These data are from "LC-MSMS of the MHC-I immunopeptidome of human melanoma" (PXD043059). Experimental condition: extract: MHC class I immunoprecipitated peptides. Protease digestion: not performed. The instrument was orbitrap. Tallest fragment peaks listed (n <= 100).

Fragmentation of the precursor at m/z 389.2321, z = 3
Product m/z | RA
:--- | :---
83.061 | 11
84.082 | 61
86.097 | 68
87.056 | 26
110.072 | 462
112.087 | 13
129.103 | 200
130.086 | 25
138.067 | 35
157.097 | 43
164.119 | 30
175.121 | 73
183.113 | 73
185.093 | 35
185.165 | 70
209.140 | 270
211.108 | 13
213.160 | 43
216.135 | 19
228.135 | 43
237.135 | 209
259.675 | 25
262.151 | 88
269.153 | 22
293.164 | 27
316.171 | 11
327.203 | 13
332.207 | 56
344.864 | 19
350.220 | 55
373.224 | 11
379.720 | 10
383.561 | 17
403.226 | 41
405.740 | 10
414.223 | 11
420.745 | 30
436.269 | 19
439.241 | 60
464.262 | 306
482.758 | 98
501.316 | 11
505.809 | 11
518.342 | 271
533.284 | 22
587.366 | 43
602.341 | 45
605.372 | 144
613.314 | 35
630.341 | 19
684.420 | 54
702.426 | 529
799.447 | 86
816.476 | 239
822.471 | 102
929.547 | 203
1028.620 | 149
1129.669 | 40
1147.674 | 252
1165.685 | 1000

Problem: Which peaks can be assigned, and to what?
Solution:
- immonium K-17, 84.082
- immonium L/I, 86.097
- immonium N, 87.056
- immonium H, 110.072
- immonium R-17, 112.087
- int PS-28, 157.097
- y1, 175.121
- int PS, 185.093
- int VI-28, 185.165
- a2, 209.140
- int VI, 213.160
- int SK, 216.135
- int IN, 228.135
- b2, 237.135
- y4^2, 259.675
- y2, 262.151
- int VIN, 327.203
- b3-18, 332.207
- b3, 350.220
- y3-17, 373.224
- b7-18^2, 379.720
- parent-17^3, 383.561
- a4, 436.269
- b4, 464.262
- y4-17, 501.316
- y9-18^2, 505.809
- y4, 518.342
- y5-18, 587.366
- y5, 605.372
- b6-18, 630.341
- y6-18, 684.420
- y6, 702.426
- y7-17, 799.447
- y7, 816.476
- y8, 929.547
- y9, 1028.620
- parent, 1165.685

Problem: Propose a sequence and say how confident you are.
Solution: HVINPSKKSR [0.99]

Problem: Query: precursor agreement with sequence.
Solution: Referenced to the computed m/z of 389.2315, the error is +1.5 ppm.

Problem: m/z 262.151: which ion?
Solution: m/z 262.151 represents y2, namely the last 2 residues (SR), charge 1+.

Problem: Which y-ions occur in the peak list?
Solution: y1, y2, y4, y5, y6, y7, y8 and y9.

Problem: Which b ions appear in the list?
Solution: b2, b3 and b4.